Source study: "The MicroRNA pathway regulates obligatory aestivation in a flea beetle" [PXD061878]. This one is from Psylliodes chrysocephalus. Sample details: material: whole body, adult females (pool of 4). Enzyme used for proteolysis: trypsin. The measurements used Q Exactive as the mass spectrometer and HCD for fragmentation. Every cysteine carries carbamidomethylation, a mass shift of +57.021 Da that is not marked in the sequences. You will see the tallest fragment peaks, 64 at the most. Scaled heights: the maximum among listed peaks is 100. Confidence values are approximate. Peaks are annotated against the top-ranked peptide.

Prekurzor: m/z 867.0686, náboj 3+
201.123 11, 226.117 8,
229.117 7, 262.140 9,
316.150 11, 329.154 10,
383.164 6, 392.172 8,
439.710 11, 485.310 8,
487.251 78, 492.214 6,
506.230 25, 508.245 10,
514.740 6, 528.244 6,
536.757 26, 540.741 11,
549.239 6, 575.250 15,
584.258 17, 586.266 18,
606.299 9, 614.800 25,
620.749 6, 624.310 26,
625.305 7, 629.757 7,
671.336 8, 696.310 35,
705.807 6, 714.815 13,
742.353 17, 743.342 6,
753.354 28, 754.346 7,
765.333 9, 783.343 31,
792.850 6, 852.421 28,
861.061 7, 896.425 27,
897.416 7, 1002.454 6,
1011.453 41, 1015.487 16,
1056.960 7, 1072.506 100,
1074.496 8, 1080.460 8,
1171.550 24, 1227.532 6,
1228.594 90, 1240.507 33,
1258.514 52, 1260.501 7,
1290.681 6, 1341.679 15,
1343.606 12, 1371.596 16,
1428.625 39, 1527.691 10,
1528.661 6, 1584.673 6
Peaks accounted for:
262.140  y2+
487.251  y4+
624.310  y5+
753.354  y6+
852.421  y7+
1015.487  y8+
508.245  y8++
1072.506  y9+
536.757  y9++
1228.594  y11+
614.800  y11++
1341.679  y12+
671.336  y12++
329.154  b3+
492.214  b4+
549.239  b5+
696.310  b6+
783.343  b7+
392.172  b7++
896.425  b8+
1011.453  b9+
506.230  b9++
1258.514  b11+
629.757  b11++
1371.596  b12+
1428.625  b13+
714.815  b13++
1527.691  b14+
606.299  y5-H2O+
528.244  y9-NH3++
765.333  b7-H2O+
383.164  b7-H2O++
439.710  b8-H2O++
1240.507  b11-H2O+
705.807  b13-H2O++
1343.606  a12+
861.061  parent-H2O+++
201.123  int(SL)
226.117  int(PQ)
229.117  int(LD)
316.150  int(SLD)
Best candidate: RGDYGFSLDCSIGVGYVEHPQDK
Confidence: 99%
Next best: none found
Mods: only the fixed ones; Elemental formula: C113H167N31O38S; Monoisotopic mass: 2598.1809 Da; Matched intensity: 81%